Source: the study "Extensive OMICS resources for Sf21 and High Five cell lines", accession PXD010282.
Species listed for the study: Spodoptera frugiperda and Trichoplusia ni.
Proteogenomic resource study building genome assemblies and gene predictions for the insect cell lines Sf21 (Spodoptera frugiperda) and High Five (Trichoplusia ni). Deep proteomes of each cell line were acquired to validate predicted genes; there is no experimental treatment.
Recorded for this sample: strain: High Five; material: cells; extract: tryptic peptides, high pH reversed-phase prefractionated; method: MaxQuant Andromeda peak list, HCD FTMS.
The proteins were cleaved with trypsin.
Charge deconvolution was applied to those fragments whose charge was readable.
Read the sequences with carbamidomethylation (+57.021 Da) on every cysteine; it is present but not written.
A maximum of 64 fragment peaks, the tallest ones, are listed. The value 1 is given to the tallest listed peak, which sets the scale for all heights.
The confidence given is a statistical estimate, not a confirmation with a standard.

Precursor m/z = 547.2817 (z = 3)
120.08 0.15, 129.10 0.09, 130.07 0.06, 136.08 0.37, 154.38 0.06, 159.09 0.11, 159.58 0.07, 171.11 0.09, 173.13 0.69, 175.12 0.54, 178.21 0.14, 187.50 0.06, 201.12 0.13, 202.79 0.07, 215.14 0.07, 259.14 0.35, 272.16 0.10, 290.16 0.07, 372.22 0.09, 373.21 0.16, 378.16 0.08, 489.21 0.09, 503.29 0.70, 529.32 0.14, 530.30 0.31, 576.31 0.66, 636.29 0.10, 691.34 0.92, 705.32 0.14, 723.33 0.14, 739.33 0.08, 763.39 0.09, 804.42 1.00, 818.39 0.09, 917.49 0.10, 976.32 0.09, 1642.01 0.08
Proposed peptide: SITGSNYILDGGSSLR (confidence 0.90)
PTMs: none; Intensity explained: 58%; Bonds covered: 6 of 15; Precursor neutral mass: 1638.823 Da
Peak labels:
120.08 0.15 ?, 129.10 0.09 ?, 130.07 0.06 ?, 136.08 0.37 imm. Y, 154.38 0.06 ?, 159.09 0.11 ?, 159.58 0.07 ?, 171.11 0.09 ?, 173.13 0.69 a2, 175.12 0.54 y1, 178.21 0.14 ?, 187.50 0.06 ?, 201.12 0.13 b2, 202.79 0.07 ?, 215.14 0.07 int(IT), 259.14 0.35 ?, 272.16 0.10 int(ITG), 290.16 0.07 ?, 372.22 0.09 ?, 373.21 0.16 ?, 378.16 0.08 ?, 489.21 0.09 ?, 503.29 0.70 ?, 529.32 0.14 ?, 530.30 0.31 ?, 576.31 0.66 y6, 636.29 0.10 ?, 691.34 0.92 y7, 705.32 0.14 b7-H2O, 723.33 0.14 b7, 739.33 0.08 ?, 763.39 0.09 ?, 804.42 1.00 y8, 818.39 0.09 ?, 917.49 0.10 ?, 976.32 0.09 ?, 1642.01 0.08 ?